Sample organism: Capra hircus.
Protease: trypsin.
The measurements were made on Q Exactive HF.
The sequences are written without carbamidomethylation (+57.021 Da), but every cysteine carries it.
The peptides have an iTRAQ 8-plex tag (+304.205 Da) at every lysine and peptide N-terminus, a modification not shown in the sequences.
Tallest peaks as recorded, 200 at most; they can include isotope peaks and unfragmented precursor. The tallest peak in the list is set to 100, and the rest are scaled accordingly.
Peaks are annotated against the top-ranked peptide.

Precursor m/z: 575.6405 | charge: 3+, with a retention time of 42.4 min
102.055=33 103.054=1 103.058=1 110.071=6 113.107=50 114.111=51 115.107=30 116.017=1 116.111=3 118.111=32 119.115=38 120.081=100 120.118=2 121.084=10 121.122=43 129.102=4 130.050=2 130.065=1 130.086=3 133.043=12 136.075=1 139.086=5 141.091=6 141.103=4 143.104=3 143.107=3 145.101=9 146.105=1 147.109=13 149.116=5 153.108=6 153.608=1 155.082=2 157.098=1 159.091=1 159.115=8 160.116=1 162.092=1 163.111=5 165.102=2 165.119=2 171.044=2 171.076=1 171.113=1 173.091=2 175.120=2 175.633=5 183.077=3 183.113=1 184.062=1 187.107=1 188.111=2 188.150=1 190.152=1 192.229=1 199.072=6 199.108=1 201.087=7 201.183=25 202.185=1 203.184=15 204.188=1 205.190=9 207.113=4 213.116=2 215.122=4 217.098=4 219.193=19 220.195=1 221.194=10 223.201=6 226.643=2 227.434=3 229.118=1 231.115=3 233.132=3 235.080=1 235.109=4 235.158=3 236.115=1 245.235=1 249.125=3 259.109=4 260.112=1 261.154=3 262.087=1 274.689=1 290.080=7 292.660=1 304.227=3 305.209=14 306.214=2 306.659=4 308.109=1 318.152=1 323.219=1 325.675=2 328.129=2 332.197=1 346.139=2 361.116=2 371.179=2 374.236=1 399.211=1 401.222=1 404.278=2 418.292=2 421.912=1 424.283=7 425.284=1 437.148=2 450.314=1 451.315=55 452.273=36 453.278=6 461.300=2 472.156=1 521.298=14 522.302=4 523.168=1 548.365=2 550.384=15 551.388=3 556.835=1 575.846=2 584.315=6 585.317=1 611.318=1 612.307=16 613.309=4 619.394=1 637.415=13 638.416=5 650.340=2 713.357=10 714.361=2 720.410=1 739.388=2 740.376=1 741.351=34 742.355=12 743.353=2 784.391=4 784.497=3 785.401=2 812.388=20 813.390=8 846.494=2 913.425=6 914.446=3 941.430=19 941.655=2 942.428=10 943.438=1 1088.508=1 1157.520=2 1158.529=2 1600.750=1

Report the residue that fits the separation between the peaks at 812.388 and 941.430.
A difference of 129.042 is observed; it matches glutamate (E), residue mass 129.043.

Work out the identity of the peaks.
451.315 (y(1)), 550.384 (y(2)), 637.415 (y(3)), 612.307 (b(2)), 741.351 (b(3)), 812.388 (b(4)), 941.430 (b(5)), 1088.508 (b(6)), 1157.520 (b(7)-H2O), 424.283 (a(1)), 584.315 (a(2)), 713.357 (a(3)), 784.391 (a(4)), 361.116 (int(CEA)), 102.055 (E immonium), 133.043 (C(cam) immonium), 305.209 (intact tag), 113.107 (tag reporter), 114.111 (tag reporter), 115.107 (tag reporter), 116.111 (tag reporter), 118.111 (tag reporter), 119.115 (tag reporter), 120.118 (tag reporter), 121.122 (tag reporter), 103.058 (E immonium M+1), 306.214 (intact tag M+1), 425.284 (a(1) M+1), 551.388 (y(2) M+1), 585.317 (a(2) M+1), 613.309 (b(2) M+1), 638.416 (y(3) M+1), 714.361 (a(3) M+1), 742.355 (b(3) M+1), 743.353 (b(3) M+2), 785.401 (a(4) M+1), 813.390 (b(4) M+1), 942.428 (b(5) M+1), 943.438 (b(5) M+2), 1158.529 (b(7)-H2O M+1)

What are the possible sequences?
{"FCEAEFSVK": "99%"}

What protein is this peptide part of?
Extracellular matrix protein 1 (A0A8C2NFP9), residues 260 to 268; the same sequence is also encoded elsewhere (other genes: 1).